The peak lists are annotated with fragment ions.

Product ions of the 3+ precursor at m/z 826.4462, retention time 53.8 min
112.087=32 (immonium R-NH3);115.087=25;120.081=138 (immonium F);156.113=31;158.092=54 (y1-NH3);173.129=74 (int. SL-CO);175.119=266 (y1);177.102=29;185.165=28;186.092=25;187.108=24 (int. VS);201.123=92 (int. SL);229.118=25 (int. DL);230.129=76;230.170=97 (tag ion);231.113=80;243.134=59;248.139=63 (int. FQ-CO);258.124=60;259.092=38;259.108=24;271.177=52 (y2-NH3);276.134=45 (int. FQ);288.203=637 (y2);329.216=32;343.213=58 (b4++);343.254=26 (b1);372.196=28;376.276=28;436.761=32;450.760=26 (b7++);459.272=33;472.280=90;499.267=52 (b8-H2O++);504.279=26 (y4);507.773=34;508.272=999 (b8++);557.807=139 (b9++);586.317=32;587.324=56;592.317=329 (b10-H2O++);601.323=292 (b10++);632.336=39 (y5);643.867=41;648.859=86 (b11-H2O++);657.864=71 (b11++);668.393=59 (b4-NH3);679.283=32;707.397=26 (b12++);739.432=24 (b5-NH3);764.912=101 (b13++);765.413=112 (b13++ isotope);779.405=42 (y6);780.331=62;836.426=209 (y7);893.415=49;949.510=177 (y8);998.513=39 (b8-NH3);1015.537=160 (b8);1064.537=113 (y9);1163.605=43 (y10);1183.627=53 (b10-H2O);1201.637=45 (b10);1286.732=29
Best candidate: (+229.16)-LRGEAGSDVSLVDLGFQTDLR
Estimated probability: 0.99
Runners-up: none
Molecular formula: C104[13C]4H178N29[15N]O36
Calculated mass: 2476.3125 Da
Share of listed intensity explained: 82%
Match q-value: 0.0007
Protein: Choline transporter-like protein 2 (Slc44a2, Q8BY89)
Location: 286-306
Protein's organism: Mus musculus
Observed mass: 2476.317 Da

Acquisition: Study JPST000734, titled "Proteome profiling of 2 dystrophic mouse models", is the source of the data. This sample is of Mus musculus origin. The sample: strain: C57BL/6 background; material: tibialis anterior muscle; health: mixed: healthy and Duchenne muscular dystrophy models; time: 16 weeks of age; multiplexed genotypes: wild type, mdx, mdx52 (3 mice each); fraction: IEF fraction 25. Cleaved with trypsin. These are HCD spectra acquired on Q Exactive.